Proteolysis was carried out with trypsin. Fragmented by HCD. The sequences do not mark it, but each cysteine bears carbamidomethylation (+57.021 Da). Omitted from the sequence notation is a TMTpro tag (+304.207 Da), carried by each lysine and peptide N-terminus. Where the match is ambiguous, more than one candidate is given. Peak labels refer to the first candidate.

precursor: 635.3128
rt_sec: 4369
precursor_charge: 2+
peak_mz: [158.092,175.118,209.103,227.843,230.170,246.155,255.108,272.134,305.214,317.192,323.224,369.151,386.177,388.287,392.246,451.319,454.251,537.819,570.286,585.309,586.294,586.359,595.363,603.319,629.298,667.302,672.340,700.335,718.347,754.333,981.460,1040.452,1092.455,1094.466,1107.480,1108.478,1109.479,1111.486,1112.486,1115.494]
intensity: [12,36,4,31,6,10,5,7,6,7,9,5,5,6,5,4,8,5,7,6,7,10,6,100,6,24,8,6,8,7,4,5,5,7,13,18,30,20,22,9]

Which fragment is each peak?
m/z 175.118: y1 +R
m/z 603.319: y5
m/z 718.347: y6 +D
m/z 392.246: b1 +S
m/z 667.302: b3 +CD
m/z 754.333: b4 +S
m/z 981.460: b6 +LN
m/z 158.092: y1-NH3
m/z 272.134: y2-NH3
m/z 386.177: y3-NH3
m/z 585.309: y5-H2O
m/z 586.294: y5-NH3
m/z 700.335: y6-H2O
m/z 305.214: intact tag

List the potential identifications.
{"SCDSLNNR": "confident, 99%"}

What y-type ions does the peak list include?
y1, y5 and y6.

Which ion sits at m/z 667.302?
That's b3 at m/z 667.302, in other words the first 3 residues (SCD), charge 1+.

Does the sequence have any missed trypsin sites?
Zero.